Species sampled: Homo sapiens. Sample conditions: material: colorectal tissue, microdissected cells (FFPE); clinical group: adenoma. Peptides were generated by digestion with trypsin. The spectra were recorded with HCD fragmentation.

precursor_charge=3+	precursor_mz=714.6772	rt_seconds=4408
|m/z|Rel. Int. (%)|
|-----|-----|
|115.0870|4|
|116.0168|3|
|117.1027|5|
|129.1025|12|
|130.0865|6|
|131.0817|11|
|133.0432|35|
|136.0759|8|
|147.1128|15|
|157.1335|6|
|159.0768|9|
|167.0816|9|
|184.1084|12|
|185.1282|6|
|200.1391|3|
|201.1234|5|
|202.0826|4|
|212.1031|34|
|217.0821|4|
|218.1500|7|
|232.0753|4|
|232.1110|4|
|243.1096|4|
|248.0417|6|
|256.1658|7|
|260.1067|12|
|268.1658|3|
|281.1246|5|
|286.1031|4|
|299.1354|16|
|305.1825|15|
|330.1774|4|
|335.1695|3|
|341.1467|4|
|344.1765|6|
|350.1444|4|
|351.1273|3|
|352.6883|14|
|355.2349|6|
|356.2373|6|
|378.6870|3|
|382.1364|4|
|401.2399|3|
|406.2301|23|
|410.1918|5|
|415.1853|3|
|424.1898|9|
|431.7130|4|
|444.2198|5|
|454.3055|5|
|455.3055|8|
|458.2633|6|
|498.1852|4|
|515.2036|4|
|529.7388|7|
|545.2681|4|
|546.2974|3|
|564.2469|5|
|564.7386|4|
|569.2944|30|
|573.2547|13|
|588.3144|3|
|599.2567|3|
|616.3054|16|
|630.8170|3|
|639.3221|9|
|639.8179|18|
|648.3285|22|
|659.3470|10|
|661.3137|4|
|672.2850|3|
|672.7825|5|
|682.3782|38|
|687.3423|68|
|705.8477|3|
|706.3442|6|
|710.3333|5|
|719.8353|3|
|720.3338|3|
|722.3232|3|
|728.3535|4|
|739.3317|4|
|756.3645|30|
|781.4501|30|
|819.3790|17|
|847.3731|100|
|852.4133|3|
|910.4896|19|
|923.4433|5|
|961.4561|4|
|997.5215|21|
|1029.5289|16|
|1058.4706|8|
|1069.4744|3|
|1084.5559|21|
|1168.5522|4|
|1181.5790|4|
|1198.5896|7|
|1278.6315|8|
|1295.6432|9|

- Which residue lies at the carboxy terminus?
  K (lysine).

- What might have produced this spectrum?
  - SAERTAAC[+57.0215]PNSSEVLYTSAK	0.99

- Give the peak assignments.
  129.1025 (y1-H2O+); 130.0865 (y1-NH3+); 131.0817 (a2+); 133.0432 (imm(C(cam))); 136.0759 (imm(Y)); 147.1128 (y1+); 159.0768 (b2+); 184.1084 (int PN-CO); 200.1391 (y2-H2O+); 201.1234 (y2-NH3+); 202.0826 (int NS); 212.1031 (int PN); 217.0821 (int SE); 218.1500 (y2+); 232.0753 (int AC[+57.0215]); 281.1246 (int PNS-H2O); 299.1354 (int PNS); 305.1825 (y3+); 335.1695 (b7-H2O++); 344.1765 (b7++); 406.2301 (y4+); 415.1853 (b8-H2O++); 424.1898 (b8++); 444.2198 (b4+); 529.7388 (b10++); 545.2681 (b5+); 564.2469 (b11-H2O++); 564.7386 (b11-NH3++); 569.2944 (y5+); 573.2547 (b11++); 588.3144 (a6+); 616.3054 (b6+); 639.3221 (y12-H2O++); 639.8179 (y12-NH3++); 648.3285 (y12++); 659.3470 (a7+); 672.2850 (b13-H2O++); 672.7825 (b13-NH3++); 682.3782 (y6+); 687.3423 (b7+); 719.8353 (y13-NH3++); 720.3338 (y13-NH3++ iso1); 781.4501 (y7+); 819.3790 (a8+); 847.3731 (b8+); 910.4896 (y8+); 997.5215 (y9+); 1058.4706 (b10+); 1084.5559 (y10+); 1181.5790 (y11-NH3+); 1198.5896 (y11+); 1278.6315 (y12-NH3+); 1295.6432 (y12+)

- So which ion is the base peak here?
  The signal at m/z 847.3731 corresponds to b8+, namely the first 8 residues (SAERTAAC), charge 1+.